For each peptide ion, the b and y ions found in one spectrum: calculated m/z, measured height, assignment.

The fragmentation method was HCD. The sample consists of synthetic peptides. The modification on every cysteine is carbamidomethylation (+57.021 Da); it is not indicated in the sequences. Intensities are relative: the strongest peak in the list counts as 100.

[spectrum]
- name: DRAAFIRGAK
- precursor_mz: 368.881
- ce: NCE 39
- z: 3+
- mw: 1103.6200
peak_mz	INTENSITY	Ion
147.113	41	y1
218.150	7	y2
272.135	72	b2
272.682	3	y5²⁺
275.171	20	y3
343.172	69	b3
346.216	7	y6²⁺
381.735	4	y7²⁺
414.210	100	b4
415.735	87	b7²⁺
417.253	16	y8²⁺
444.246	41	b8²⁺
479.764	9	b9²⁺
544.357	29	y5
561.278	94	b5
674.362	33	b6
762.462	6	y7

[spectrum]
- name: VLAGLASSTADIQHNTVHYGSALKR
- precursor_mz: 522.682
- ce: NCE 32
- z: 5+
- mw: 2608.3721
peak_mz	INTENSITY	Ion
175.119	77	y1
213.160	88	b2
284.197	13	b3
303.214	7	y2
311.175	13	y8³⁺
341.218	37	b4
397.730	10	y7²⁺
454.302	19	b5
461.581	17	y12³⁺
466.259	67	y8²⁺
525.340	15	b6
541.962	18	y14³⁺
580.304	90	y15³⁺
603.983	100	y16³⁺
623.339	46	y11²⁺
631.389	69	y6
637.666	89	y17³⁺
666.677	86	y18³⁺
679.345	16	b20³⁺
691.868	66	y12²⁺
695.687	74	y19³⁺
719.366	66	y20³⁺
755.897	34	y13²⁺
794.452	66	y7
812.427	28	b24³⁺
812.439	28	y14²⁺
869.953	47	y15²⁺
905.471	33	y16²⁺
931.511	33	y8
955.995	17	y17²⁺

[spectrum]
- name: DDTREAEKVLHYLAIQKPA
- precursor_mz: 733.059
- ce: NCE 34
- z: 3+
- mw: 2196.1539
peak_mz	INTENSITY	Ion
187.108	100	y2
315.203	10	y3
443.261	1	y4
488.210	2	b4
522.751	2	b9²⁺
627.382	1	y6
647.823	20	b11²⁺
729.355	15	b12²⁺
785.897	13	b13²⁺
817.332	6	b7
821.415	34	b14²⁺
877.957	17	b15²⁺
903.530	3	y8
941.987	11	b16²⁺
945.427	4	b8
1006.034	7	b17²⁺
1040.589	1	y9
1044.496	4	b9
1157.580	4	b10
1294.639	1	b11

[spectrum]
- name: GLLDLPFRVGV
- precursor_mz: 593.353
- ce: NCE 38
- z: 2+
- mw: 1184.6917
peak_mz	INTENSITY	Ion
118.086	1	y1
171.113	16	b2
175.108	1	y2
284.197	6	b3
337.703	7	y6²⁺
394.245	1	y7²⁺
399.224	9	b4
430.277	4	y4
512.308	1	b5
577.346	7	y5
674.398	100	y6
787.482	36	y7
902.509	28	y8
912.530	1	b8
1015.594	8	y9
1068.620	1	b10

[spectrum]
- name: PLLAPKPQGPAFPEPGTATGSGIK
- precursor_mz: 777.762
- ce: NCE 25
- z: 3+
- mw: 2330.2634
peak_mz	INTENSITY	Ion
147.113	11	y1
159.113	4	y3²⁺
211.144	49	b2
324.228	34	b3
395.265	39	b4
444.743	58	y10²⁺
535.821	22	b11²⁺
557.791	69	y12²⁺
609.356	53	b12²⁺
631.325	27	y13²⁺
722.403	16	b14²⁺
791.426	7	y9
856.436	11	y18²⁺
888.479	100	y10
969.010	31	y20²⁺
1004.529	18	y21²⁺
1017.521	12	y11
1061.071	30	y22²⁺
1070.636	9	b11
1114.574	74	y12
1217.704	37	b12
1261.642	8	y13
1443.799	9	b14

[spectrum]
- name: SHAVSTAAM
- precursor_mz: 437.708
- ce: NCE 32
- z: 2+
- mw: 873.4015
peak_mz	INTENSITY	Ion
150.058	100	y1
221.095	26	y2
225.098	29	b2
296.135	48	b3
395.204	32	b4
482.236	7	b5
583.283	12	b6
654.321	18	b7
725.358	6	b8